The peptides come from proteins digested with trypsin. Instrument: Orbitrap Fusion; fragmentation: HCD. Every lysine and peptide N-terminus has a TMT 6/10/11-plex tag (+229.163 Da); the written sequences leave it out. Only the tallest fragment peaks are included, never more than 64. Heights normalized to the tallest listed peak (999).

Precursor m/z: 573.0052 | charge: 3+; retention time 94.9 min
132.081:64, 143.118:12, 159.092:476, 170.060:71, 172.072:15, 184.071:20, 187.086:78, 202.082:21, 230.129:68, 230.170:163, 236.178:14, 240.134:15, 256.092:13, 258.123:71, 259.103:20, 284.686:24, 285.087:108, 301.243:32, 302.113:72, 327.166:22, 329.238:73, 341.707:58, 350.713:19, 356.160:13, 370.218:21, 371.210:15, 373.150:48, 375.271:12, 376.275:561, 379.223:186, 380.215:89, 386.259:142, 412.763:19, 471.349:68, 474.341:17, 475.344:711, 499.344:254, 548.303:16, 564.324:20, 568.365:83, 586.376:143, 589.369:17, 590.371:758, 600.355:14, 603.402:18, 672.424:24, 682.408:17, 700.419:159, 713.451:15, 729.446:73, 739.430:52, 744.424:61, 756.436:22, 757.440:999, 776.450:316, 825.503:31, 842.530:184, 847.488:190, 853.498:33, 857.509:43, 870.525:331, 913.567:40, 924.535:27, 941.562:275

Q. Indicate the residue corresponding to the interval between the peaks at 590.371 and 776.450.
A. Taking the difference yields 186.079, in agreement with tryptophan (W), residue mass 186.079.

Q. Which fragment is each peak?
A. 376.275: y1 | 475.344: y2 | 590.371: y3 | 776.450: y4 | 847.488: y5 | 329.238: b1 | 386.259: b2 | 499.344: b3 | 586.376: b4 | 700.419: b5 | 757.440: b6 | 870.525: b7 | 941.562: b8 | 380.215: y4-NH3^2 | 568.365: b4-H2O | 682.408: b5-H2O | 739.430: b6-H2O | 853.498: b7-NH3 | 924.535: b8-NH3 | 301.243: a1 | 471.349: a3 | 672.424: a5 | 729.446: a6 | 842.530: a7 | 913.567: a8 | 172.072: internal NG | 184.071: internal SN-H2O | 202.082: internal SN | 230.129: internal AW-CO | 258.123: internal AW | 259.103: internal SNG | 302.113: internal WD | 371.210: internal LAW | 373.150: internal AWD | 159.092: W immonium | 230.170: whole tag

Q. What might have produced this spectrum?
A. VGISNGLAWDVK [0.99]